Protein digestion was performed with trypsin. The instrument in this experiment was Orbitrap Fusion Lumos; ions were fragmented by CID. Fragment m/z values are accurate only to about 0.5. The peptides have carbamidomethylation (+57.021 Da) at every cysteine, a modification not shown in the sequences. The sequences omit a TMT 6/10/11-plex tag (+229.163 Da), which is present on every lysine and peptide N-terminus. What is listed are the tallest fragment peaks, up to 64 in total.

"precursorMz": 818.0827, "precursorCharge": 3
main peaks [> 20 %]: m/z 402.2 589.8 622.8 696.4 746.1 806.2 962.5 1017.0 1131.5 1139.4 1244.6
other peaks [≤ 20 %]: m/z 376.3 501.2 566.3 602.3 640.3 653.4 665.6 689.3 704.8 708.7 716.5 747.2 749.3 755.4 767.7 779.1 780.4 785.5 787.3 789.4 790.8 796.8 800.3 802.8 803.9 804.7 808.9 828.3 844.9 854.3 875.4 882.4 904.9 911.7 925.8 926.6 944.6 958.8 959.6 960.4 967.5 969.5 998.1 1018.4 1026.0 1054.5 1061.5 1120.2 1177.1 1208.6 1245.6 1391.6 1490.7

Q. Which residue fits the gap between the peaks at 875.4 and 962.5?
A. Gap 87.1: serine (S), residue mass 87.0.

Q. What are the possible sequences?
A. SCGTNPDGIIFVSEGSTVNLR (confidence 99%)

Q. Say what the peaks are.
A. y3 (402.2); y4 (501.2); b9^2 (566.3); y5 (602.3); b10^2 (622.8); y6 (689.3); b11^2 (696.4); b12^2 or y14^2 (746.1); b5 (749.3); b13-H2O^2 (780.4); b13^2 (789.4); y15^2 (803.9); b6-H2O (828.3); b14-H2O^2 (844.9); y8 (875.4); b15^2 (882.4); b16^2 (925.8); y9 (962.5); b17-H2O^2 (967.5); b18-H2O^2 (1017.0); b8 (1018.4); b18^2 (1026.0); y10 (1061.5); b9 (1131.5); b20^2 (1139.4); y11 (1208.6); b10 (1244.6); b10 iso1 (1245.6); b11 (1391.6); b12 (1490.7)

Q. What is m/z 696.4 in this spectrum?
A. m/z 696.4, ion b11^2, the first 11 residues (SCGTNPDGIIF), charge 2+.

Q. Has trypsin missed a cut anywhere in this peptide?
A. It has none.